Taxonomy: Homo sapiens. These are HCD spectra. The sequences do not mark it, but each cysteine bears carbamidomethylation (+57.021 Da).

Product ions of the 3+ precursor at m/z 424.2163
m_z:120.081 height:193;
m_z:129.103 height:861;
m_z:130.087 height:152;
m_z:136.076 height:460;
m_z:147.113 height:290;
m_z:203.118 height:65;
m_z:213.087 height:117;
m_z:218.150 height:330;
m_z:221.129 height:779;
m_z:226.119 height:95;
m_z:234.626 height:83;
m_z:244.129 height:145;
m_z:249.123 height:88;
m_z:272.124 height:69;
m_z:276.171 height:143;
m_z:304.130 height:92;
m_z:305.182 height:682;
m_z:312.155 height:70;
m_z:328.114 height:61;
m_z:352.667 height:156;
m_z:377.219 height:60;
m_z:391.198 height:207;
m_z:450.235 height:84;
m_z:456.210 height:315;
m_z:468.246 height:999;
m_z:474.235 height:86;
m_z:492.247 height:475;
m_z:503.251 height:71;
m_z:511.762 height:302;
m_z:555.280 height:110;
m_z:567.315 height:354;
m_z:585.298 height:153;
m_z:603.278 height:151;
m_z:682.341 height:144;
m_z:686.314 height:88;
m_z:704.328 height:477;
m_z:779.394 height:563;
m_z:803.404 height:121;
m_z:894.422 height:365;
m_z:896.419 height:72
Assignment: TFKDPDVYSAK (99%)
Mods: none; Chemical formula: C58H87N13O19; Monoisotopic mass: 1269.6241 Da; Cleavages seen: 10 of 10; Protein: Carbohydrate sulfotransferase 10 (CHST10, O43529); Position in protein: 28-38; Stretches of unproven order: none
Fragment ions:
147.113 y1
218.150 y2
305.182 y3
468.246 y4
234.626 y4²⁺
567.315 y5
682.341 y6
779.394 y7
894.422 y8
511.762 y9²⁺
585.298 y10²⁺
249.123 b2
377.219 b3
492.247 b4
704.328 b6
352.667 b6²⁺
129.103 y1-H2O
130.087 y1-NH3
450.235 y4-H2O
503.251 y9-NH3²⁺
474.235 b4-H2O
686.314 b6-H2O
221.129 a2
213.087 int. DP
244.129 int. KD
276.171 int. FK
312.155 int. PDV
328.114 int. DPD
391.198 int. FKD
456.210 int. KDPD
120.081 imm F
136.076 imm Y